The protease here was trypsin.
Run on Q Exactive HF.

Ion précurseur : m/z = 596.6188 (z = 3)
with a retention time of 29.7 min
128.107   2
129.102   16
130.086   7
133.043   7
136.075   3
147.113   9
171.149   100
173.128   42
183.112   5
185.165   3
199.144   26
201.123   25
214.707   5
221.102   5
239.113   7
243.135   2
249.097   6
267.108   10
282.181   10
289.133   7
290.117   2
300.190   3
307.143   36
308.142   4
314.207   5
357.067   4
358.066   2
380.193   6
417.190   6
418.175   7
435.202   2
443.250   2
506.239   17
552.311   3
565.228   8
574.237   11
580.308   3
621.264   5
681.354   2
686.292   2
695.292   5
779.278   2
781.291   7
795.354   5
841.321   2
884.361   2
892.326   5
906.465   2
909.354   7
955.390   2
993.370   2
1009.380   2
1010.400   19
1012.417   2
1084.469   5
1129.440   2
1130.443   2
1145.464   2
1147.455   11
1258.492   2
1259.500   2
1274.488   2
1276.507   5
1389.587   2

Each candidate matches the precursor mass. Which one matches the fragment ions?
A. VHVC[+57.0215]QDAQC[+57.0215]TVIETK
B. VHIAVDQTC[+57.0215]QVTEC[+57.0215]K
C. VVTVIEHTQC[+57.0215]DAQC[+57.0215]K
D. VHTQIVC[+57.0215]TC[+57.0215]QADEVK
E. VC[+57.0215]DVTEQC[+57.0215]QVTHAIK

C, i.e. VVTVIEHTQC[+57.0215]DAQC[+57.0215]K. Number of matched b and y ions: 1 for A, 2 for B, 16 for C, 1 for D and 1 for E.

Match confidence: 0.99
Peak assignments:
| m/z | ion |
|---|---|
| 129.10 | y1-H2O |
| 130.09 | y1-NH3 |
| 133.04 | C(cam) immonium |
| 147.11 | y1 |
| 171.15 | a2 |
| 173.13 | internal-VT-CO |
| 183.11 | internal-VT-H2O |
| 199.14 | b2 |
| 201.12 | internal-VT |
| 221.10 | internal-HT-H2O |
| 239.11 | internal-HT |
| 243.14 | internal-IE |
| 249.10 | internal-EH-H2O |
| 267.11 | internal-EH |
| 282.18 | b3-H2O |
| 289.13 | y2-H2O |
| 290.12 | y2-NH3 |
| 300.19 | b3 |
| 307.14 | y2 |
| 314.21 | internal-TVI |
| 380.19 | internal-IEH |
| 417.19 | y3-H2O |
| 418.18 | y3-NH3 |
| 435.20 | y3 |
| 443.25 | internal-TVIE |
| 506.24 | y4 |
| 565.23 | y9-H2O++ |
| 574.24 | y9++ |
| 621.26 | y5 |
| 686.29 | y11-H2O++ |
| 695.29 | y11++ |
| 781.29 | y6 |
| 795.35 | y13++ |
| 892.33 | y7-NH3 |
| 909.35 | y7 |
| 993.37 | y8-NH3 |
| 1010.40 | y8 |
| 1129.44 | y9-H2O |
| 1130.44 | y9-NH3 |
| 1147.46 | y9 |
| 1258.49 | y10-H2O |
| 1259.50 | y10-H2O isotope |
| 1276.51 | y10 |
| 1389.59 | y11 |